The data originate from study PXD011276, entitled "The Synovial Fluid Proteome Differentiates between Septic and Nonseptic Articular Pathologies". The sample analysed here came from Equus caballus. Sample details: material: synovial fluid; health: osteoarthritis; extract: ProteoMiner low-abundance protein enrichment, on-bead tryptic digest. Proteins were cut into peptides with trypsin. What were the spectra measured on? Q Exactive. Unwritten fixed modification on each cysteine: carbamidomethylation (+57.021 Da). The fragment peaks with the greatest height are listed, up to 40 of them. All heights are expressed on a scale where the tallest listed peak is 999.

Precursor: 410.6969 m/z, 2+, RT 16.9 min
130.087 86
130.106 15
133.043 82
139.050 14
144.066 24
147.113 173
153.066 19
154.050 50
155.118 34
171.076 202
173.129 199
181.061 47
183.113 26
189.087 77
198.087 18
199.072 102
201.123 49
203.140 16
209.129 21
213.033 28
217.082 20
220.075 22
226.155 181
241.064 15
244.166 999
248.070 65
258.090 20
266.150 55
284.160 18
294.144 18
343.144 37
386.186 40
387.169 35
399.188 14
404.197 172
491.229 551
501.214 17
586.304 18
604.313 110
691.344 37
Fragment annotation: y1 147.113 | y2 244.166 | y3 404.197 | y4 491.229 | y5 604.313 | y6 691.344 | b2 217.082 | y1-17 130.087 | y2-18 226.155 | y3-18 386.186 | y3-17 387.169 | y5-18 586.304 | y5-17^2+ 294.144 | b2-18 199.072 | b4-18 399.188 | a2 189.087 | int SL-28 173.129 | int SL-18 183.113 | int SL 201.123 | int SC-28 220.075 | int SC 248.070 | int CP 258.090 | immonium C(cam) 133.043
Assignment: ESLSCPK (prob. 99%)
Modified residues: only the fixed ones; Calculated mass: 819.3797 Da; Error: -0.5 ppm; Intensity explained: 83%; Cleavages seen: 6 of 6; Residues the ladder does not order: none